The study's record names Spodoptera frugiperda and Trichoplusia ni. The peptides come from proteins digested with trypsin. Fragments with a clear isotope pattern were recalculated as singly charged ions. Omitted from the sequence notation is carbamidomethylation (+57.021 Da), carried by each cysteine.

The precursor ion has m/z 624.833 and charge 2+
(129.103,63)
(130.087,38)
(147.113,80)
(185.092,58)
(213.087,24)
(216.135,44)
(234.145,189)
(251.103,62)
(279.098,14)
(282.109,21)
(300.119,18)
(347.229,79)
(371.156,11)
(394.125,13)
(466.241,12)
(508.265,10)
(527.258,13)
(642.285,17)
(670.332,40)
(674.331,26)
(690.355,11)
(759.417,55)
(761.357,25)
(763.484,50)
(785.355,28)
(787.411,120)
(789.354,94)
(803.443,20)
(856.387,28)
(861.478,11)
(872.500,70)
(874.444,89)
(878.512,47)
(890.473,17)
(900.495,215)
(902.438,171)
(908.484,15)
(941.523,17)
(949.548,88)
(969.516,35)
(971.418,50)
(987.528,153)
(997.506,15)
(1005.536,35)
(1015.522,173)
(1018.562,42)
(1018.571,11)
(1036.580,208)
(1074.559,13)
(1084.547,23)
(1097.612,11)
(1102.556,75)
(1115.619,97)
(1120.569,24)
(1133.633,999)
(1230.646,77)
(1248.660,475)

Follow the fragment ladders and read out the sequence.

A neutral mass of 1247.651 Da follows from the precursor at m/z 624.833 with charge 2+.

y series from the C-terminal end, starting value H2O + H+ (19.018):
y1 147.113: +128.095 = K
y2 234.145: +87.032 = S
y3 347.229: +113.084 = L/I
y 763.484: +416.255 = a gap, left open
y 878.512: +115.028 = D
y 949.548: +71.036 = A
y 1036.580: +87.032 = S
y 1133.633: +97.053 = P
Subtracting the last y ion from MH+: 115.03 = D

b series, read from the N-terminus, starting from a proton (1.007):
b2 213.087: +212.080 = a mass that would fit D + P
b3 300.119: +87.032 = S
b4 371.156: +71.037 = A
b6 642.285: +271.129 = a mass that would fit D + R
b7 789.354: +147.069 = F
b8 902.438: +113.084 = L/I
b9 1015.522: +113.084 = L/I
b10 1102.556: +87.034 = S
Remaining mass between the last b ion and MH+ - H2O: 128.09 = K

Between the cleavages of b 642.285 and y 763.484, by the precursor mass: 156.10 = R

Peptide: DPSADRFILSK | calculated mass: 1247.651 Da. Telling L from I takes more than these masses.

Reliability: very high, 99%
Peak assignments: 147.113 y1; 234.145 y2; 347.229 y3; 763.484 y6; 878.512 y7; 949.548 y8; 1036.580 y9; 1133.633 y10; 213.087 b2; 300.119 b3; 371.156 b4; 642.285 b6; 789.354 b7; 902.438 b8; 1015.522 b9; 508.265 b9^2; 1102.556 b10; 129.103 y1-H2O; 130.087 y1-NH3; 216.135 y2-H2O; 861.478 y7-NH3; 1018.571 y9-H2O; 1115.619 y10-H2O; 282.109 b3-H2O; 997.506 b9-H2O; 1084.547 b10-H2O; 185.092 a2; 761.357 a7; 874.444 a8; 987.528 a9; 1074.559 a10; 1248.660 p; 527.258 int PSADR; 674.331 int PSADRF